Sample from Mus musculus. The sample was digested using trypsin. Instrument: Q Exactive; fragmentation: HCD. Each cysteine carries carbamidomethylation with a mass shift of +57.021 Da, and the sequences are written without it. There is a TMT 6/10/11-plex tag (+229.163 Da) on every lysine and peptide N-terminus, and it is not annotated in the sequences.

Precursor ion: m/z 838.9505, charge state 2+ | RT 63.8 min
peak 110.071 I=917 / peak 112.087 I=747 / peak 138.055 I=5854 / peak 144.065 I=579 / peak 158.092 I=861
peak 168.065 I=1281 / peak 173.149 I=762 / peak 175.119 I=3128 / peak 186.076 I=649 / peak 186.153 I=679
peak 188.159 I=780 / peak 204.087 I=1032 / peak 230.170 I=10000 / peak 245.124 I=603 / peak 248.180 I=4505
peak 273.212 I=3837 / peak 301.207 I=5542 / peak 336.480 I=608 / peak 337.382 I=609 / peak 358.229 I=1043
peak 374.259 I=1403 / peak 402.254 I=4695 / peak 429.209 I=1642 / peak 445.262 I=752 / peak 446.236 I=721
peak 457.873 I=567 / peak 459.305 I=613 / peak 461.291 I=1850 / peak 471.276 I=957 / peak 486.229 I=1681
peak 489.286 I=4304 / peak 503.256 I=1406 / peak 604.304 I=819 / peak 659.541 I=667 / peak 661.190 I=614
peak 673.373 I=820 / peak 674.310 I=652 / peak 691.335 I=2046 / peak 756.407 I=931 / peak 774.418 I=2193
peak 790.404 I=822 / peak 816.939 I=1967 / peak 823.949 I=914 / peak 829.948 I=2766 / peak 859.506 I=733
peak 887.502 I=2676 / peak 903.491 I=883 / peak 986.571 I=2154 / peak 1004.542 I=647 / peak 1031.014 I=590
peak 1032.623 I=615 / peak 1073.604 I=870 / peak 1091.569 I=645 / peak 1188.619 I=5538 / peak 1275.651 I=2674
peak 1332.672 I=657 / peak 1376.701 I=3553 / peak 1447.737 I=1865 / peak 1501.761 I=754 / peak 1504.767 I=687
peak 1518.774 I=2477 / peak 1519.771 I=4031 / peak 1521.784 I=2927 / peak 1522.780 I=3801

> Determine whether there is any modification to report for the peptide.
The answer is no.

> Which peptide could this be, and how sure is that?
ATSPSTLVSTGPSSR
Estimated confidence: near certain

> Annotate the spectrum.
y1 175.119 | y4 446.236 | y5 503.256 | y6 604.304 | y7 691.335 | y8 790.404 | y9 903.491 | y10 1004.542 | y11 1091.569 | y12 1188.619 | y13 1275.651 | y14 1376.701 | b1 301.207 | b2 402.254 | b3 489.286 | b5 673.373 | b6 774.418 | b7 887.502 | b8 986.571 | b9 1073.604 | y1-NH3 158.092 | y2-NH3 245.124 | y4-NH3 429.209 | y5-NH3 486.229 | y7-NH3 674.310 | b3-H2O 471.276 | b6-H2O 756.407 | a1 273.212 | a2 374.259 | a3 461.291 | a7 859.506 | prec-H2O++ 829.948 | imm. R-NH3 112.087 | tag ion 230.170

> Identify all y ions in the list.
y1, y4, y5, y6, y7, y8, y9, y10, y11, y12, y13 and y14.

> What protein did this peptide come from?
Microtubule-associated protein 4 (Map4, P27546), residues 783 to 797.

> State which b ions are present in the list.
b1, b2, b3, b5, b6, b7, b8 and b9.

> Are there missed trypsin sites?
No missed sites.